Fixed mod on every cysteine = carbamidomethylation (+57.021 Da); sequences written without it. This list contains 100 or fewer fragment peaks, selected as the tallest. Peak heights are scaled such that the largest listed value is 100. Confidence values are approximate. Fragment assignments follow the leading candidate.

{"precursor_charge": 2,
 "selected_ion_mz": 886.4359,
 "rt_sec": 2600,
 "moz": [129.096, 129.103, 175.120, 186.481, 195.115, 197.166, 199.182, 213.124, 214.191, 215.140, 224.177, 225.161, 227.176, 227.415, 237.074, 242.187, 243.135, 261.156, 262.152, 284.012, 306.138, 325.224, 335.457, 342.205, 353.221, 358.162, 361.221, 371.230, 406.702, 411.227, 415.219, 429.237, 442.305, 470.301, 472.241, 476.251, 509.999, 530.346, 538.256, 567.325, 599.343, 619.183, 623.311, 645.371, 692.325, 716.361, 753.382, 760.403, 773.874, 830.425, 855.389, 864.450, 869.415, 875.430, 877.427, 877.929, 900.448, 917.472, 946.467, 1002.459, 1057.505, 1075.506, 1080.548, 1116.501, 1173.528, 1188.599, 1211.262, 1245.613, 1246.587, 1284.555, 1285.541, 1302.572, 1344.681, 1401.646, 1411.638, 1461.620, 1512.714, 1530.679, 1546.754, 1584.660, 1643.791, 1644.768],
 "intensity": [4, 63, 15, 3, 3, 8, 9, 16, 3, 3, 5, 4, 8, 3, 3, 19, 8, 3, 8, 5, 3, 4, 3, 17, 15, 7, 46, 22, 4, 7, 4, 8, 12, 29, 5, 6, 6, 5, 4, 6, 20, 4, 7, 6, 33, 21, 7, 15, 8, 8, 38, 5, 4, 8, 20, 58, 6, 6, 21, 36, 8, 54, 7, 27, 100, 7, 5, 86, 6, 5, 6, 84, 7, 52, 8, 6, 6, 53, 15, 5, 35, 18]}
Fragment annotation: y1 at 175.120; y2 at 262.152; y3 at 361.221; y4 at 476.251; y6 at 692.325; y7 at 855.389; y8 at 1002.459; y9 at 1116.501; y10 at 1173.528; y11 at 1302.572; y12 at 1401.646; y13 at 1530.679; b2 at 242.187; b3 at 371.230; b4 at 470.301; b5 at 599.343; b8 at 917.472; b9 at 1080.548; b12 at 1411.638; y11-H2O at 1284.555; y11-NH3 at 1285.541; b2-H2O at 224.177; b2-NH3 at 225.161; b3-H2O at 353.221; b7-NH3 at 753.382; b8-NH3 at 900.448; a2 at 214.191; a4 at 442.305; parent-H2O++ at 877.427; parent-NH3++ at 877.929; internal-LE-CO at 215.140; internal-LE at 243.135; internal-LEV at 342.205; internal-EVE at 358.162
Matches: {"KLEVEGNFYSEN[Deamidated]VSR": 0.99}
Monoisotopic mass: 1770.8424 Da; Share of listed intensity explained: 59%; Protein match: Gamma-aminobutyric acid receptor subunit alpha-6 (GABRA6, Q16445); Protein positions: 20-34; Organism: Homo sapiens

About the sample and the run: The sample material stems from Homo sapiens. The spectra were recorded with HCD fragmentation.